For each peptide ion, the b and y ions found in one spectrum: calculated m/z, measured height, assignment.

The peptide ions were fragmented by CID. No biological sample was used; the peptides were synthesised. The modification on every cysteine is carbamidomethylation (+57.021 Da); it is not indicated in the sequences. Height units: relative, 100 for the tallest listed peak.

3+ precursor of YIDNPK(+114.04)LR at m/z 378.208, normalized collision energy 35
175.119 / 18 <y1>
265.674 / 2 <y3++>
277.155 / 21 <b2>
288.203 / 64 <y2>
314.200 / 100 <y4++>
392.182 / 9 <b3>
423.211 / 8 <b6++>
428.735 / 77 <y6++>
479.753 / 2 <b7++>
485.277 / 27 <y7++>
506.225 / 14 <b4>
530.341 / 20 <y3>
603.277 / 4 <b5>
627.394 / 14 <y4>

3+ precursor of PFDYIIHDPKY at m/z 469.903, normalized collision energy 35
182.081 / 3 <y1>
245.128 / 2 <b2>
310.176 / 1 <y2>
330.161 / 3 <y5++>
360.155 / 3 <b3>
407.229 / 41 <y3>
443.727 / 4 <b7++>
501.240 / 100 <b8++>
522.256 / 1 <y4>
523.219 / 2 <b4>
524.777 / 2 <y8++>
582.290 / 6 <y9++>
613.814 / 8 <b10++>
636.303 / 4 <b5>
655.824 / 6 <y10++>
659.315 / 3 <y5>
749.387 / 2 <b6>
1001.473 / 1 <b8>

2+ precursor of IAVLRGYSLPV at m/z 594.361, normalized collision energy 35
215.139 / 38 <y2>
328.223 / 3 <y3>
415.255 / 1 <y4>
487.295 / 3 <b9++>
502.300 / 3 <y9++>
535.821 / 11 <b10++>
537.819 / 3 <y10++>
553.382 / 3 <b5>
578.318 / 1 <y5>
635.340 / 1 <y6>
773.467 / 9 <b7>
791.441 / 2 <y7>
860.499 / 8 <b8>
904.525 / 3 <y8>
973.583 / 100 <b9>
1003.594 / 3 <y9>

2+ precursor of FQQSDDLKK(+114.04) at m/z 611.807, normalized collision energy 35
261.156 / 28 <y1>
276.134 / 67 <b2>
389.251 / 22 <y2>
404.193 / 15 <b3>
410.214 / 1 <y6++>
474.243 / 8 <y7++>
491.225 / 9 <b4>
502.335 / 43 <y3>
538.273 / 13 <y8++>
606.252 / 1 <b5>
617.362 / 5 <y4>
721.279 / 23 <b6>
732.389 / 26 <y5>
819.421 / 73 <y6>
834.363 / 18 <b7>
947.479 / 100 <y7>
962.458 / 14 <b8>
1075.538 / 5 <y8>

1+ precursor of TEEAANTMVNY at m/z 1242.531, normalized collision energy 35
395.193 / 2 <y3>
431.177 / 4 <b4>
502.214 / 6 <b5>
526.233 / 6 <y4>
616.257 / 12 <b6>
627.281 / 10 <y5>
717.305 / 25 <b7>
741.324 / 16 <y6>
812.361 / 31 <y7>
848.345 / 33 <b8>
883.398 / 10 <y8>
947.414 / 100 <b9>
1012.440 / 12 <y9>
1061.457 / 57 <b10>

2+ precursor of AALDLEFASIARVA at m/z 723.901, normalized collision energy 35
345.224 / 10 <y3>
371.193 / 2 <b4>
416.262 / 13 <y4>
417.745 / 2 <y8++>
482.267 / 1 <y9++>
484.277 / 4 <b5>
529.346 / 7 <y5>
538.809 / 1 <y10++>
596.322 / 2 <y11++>
613.319 / 10 <b6>
616.378 / 15 <y6>
629.843 / 100 <b12++>
652.864 / 5 <y12++>
679.377 / 72 <b13++>
687.415 / 9 <y7>
688.383 / 4 <y13++>
760.388 / 5 <b7>
831.425 / 10 <b8>
834.483 / 8 <y8>
918.457 / 6 <b9>
963.526 / 5 <y9>
1031.541 / 5 <b10>
1076.610 / 1 <y10>
1102.578 / 10 <b11>
1258.679 / 13 <b12>

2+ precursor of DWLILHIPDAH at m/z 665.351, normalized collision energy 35
227.114 / 37 <y2>
302.114 / 51 <b2>
342.141 / 4 <y3>
345.172 / 4 <y6++>
401.714 / 4 <y7++>
415.198 / 69 <b3>
439.194 / 89 <y4>
458.256 / 11 <y8++>
514.798 / 30 <y9++>
528.282 / 37 <b4>
552.278 / 43 <y5>
607.838 / 57 <y10++>
641.366 / 19 <b5>
689.337 / 69 <y6>
778.425 / 41 <b6>
802.421 / 92 <y7>
891.509 / 100 <b7>
915.505 / 45 <y8>
988.561 / 6 <b8>
1028.589 / 15 <y9>
1103.588 / 70 <b9>
1174.625 / 34 <b10>

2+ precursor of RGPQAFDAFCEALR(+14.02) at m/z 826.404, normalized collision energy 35
373.256 / 11 <y3>
422.209 / 2 <b8++>
439.241 / 3 <b4>
495.743 / 2 <b9++>
502.298 / 2 <y4>
510.278 / 4 <b5>
575.759 / 3 <b10++>
640.280 / 4 <b11++>
657.347 / 5 <b6>
662.329 / 4 <y5>
675.798 / 8 <b12++>
719.843 / 2 <y12++>
748.354 / 3 <y13++>
772.374 / 99 <b7>
809.397 / 8 <y6>
843.411 / 8 <b8>
880.435 / 100 <y7>
990.479 / 13 <b9>
995.461 / 6 <y8>
1142.530 / 6 <y9>
1150.510 / 4 <b10>
1213.567 / 4 <y10>
1279.552 / 18 <b11>
1350.590 / 12 <b12>
1438.678 / 5 <y12>
1463.674 / 25 <b13>
1495.700 / 11 <y13>

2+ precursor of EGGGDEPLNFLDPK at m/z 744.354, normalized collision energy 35
244.093 / 33 <b3>
359.193 / 19 <y3>
416.141 / 3 <b5>
472.277 / 11 <y4>
545.184 / 9 <b6>
619.345 / 21 <y5>
622.812 / 2 <y11++>
642.237 / 2 <b7>
651.322 / 6 <y12++>
679.833 / 3 <y13++>
733.388 / 18 <y6>
755.321 / 1 <b8>
846.472 / 4 <y7>
869.364 / 5 <b9>
943.525 / 100 <y8>
1016.432 / 4 <b10>
1072.567 / 18 <y9>
1129.516 / 12 <b11>
1187.594 / 3 <y10>
1244.543 / 63 <b12>

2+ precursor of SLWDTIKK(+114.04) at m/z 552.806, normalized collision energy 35
201.123 / 15 <b2>
261.156 / 15 <y1>
387.203 / 11 <b3>
389.251 / 19 <y2>
452.748 / 100 <y6++>
502.335 / 29 <y3>
509.290 / 4 <y7++>
603.382 / 38 <y4>
716.361 / 11 <b6>
718.409 / 48 <y5>
844.456 / 2 <b7>
904.489 / 64 <y6>

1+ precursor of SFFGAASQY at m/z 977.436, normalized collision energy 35
310.140 / 3 <y2>
382.176 / 1 <b3>
397.172 / 9 <y3>
468.209 / 9 <y4>
510.235 / 17 <b5>
539.246 / 5 <y5>
581.272 / 55 <b6>
596.267 / 19 <y6>
668.304 / 36 <b7>
743.336 / 71 <y7>
796.362 / 100 <b8>

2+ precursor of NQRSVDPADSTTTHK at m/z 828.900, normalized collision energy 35
284.172 / 2 <y2>
486.267 / 3 <y4>
585.310 / 3 <b5>
587.315 / 1 <y5>
674.347 / 21 <y6>
700.337 / 100 <b6>
707.850 / 2 <y13++>
755.848 / 12 <b14++>
771.879 / 3 <y14++>
789.374 / 3 <y7>
797.390 / 8 <b7>
957.464 / 80 <y9>
983.454 / 26 <b9>
1070.486 / 1 <b10>
1171.534 / 2 <b11>
1272.582 / 1 <b12>
1373.629 / 4 <b13>